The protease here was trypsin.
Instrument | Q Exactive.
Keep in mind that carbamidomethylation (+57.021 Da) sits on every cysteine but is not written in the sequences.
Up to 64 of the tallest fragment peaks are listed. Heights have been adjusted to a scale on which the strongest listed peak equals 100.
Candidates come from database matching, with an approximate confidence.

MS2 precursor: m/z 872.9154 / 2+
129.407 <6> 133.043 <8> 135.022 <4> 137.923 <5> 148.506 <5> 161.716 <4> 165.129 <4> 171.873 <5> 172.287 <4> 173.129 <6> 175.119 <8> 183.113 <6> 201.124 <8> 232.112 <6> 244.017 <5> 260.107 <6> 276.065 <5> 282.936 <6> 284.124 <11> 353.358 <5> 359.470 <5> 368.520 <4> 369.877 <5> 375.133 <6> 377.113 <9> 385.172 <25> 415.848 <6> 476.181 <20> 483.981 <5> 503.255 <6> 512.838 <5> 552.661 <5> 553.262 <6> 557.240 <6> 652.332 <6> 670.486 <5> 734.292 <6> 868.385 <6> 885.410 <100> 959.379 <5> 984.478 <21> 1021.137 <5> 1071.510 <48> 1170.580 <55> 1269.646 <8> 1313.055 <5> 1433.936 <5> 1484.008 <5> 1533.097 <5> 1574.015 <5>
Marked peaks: 133.043 [immonium C(cam)]; 173.129 [a2+]; 175.119 [y1+]; 183.113 [b2-H2O+]; 201.124 [b2+]; 232.112 [internal CV-CO]; 260.107 [internal CV]; 276.065 [internal DC]; 375.133 [internal DCV]; 377.113 [internal TDC]; 476.181 [b4+]; 557.240 [b5-H2O+]; 868.385 [y7-NH3+]; 885.410 [y7+]; 984.478 [y8+]; 1071.510 [y9+]; 1170.580 [y10+]; 1269.646 [y11+]
Best hit: VTDCVVSVPSYYAER (0.99)
PTMs: only the fixed ones; Error: +1.4 ppm; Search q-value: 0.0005; Residues whose order the peaks leave open: V1-T2, D3-C4, P9-E14